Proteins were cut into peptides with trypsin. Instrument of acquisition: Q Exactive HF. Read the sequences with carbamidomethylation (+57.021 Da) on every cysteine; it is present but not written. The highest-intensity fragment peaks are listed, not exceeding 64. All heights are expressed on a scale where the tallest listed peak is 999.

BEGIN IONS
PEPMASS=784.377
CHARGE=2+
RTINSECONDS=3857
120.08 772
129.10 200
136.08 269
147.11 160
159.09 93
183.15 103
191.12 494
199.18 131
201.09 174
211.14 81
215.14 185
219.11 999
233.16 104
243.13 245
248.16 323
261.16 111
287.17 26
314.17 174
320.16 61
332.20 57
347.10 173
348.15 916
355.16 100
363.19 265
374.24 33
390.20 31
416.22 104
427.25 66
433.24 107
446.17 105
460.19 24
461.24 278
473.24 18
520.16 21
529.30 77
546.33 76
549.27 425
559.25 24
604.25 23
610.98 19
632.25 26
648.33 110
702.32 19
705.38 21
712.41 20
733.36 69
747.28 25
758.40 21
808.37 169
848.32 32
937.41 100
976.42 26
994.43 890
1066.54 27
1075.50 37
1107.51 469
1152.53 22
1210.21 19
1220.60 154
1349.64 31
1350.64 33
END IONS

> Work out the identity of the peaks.
ion	m/z
immonium F	120.08
y1-H2O	129.10
y1	147.11
immonium W	159.09
a2	191.12
int. AE	201.09
int. EL-CO	215.14
b2	219.11
int. EL	243.13
y2	248.16
int. AEL	314.17
a3	320.16
int. GEC	347.10
b3	348.15
y3	363.19
int. AELL	427.25
a4	433.24
int. GECV	446.17
int. LGEC	460.19
b4	461.24
y4	549.27
y5	648.33
y12-NH3^2	702.32
y6	808.37
y7	937.41
y8-H2O	976.42
y8	994.43
y9	1107.51
y10	1220.60
y11	1349.64
y11 M+1	1350.64

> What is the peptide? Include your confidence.
FAELLGECVWDTK
Probability: 0.99